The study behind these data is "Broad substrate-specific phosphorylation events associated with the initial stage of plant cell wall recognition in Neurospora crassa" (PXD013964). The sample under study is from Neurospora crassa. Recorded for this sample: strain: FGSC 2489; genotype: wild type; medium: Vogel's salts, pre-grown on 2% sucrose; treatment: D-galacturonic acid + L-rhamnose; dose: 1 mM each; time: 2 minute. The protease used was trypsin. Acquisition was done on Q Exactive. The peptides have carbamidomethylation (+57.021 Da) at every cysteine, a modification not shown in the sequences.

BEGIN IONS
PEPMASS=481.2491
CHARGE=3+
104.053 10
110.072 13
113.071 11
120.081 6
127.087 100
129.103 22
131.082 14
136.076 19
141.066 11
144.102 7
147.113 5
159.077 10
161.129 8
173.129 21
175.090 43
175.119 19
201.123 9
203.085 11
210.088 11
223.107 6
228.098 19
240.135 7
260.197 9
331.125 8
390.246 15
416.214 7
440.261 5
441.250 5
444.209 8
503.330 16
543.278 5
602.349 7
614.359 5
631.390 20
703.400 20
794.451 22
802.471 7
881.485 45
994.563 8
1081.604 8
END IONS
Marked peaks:
175.119	y1 +R
390.246	y3 +SK
503.330	y4 +I
631.390	y5 +Q
794.451	y6 +Y
881.485	y7 +S
441.250	y7^2
994.563	y8 +L
1081.604	y9 +S
203.085	b2 +AM
614.359	y5-NH3
175.090	a2
131.082	internal GT-CO
141.066	internal GT-H2O
159.077	internal GT
173.129	internal SL-CO
201.123	internal SL
104.053	immonium M
136.076	immonium Y
Potential peptides: {"AMGTSLSYQISKR": "90%"}
Modified residues: none; Formula: C61H104N18O20S; Precursor mass error: -9.7 ppm; Intensity explained: 52%; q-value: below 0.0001; Observed mass: 1440.725 Da; Order not shown by the fragments: A1-M2, G3-T4, S11-K12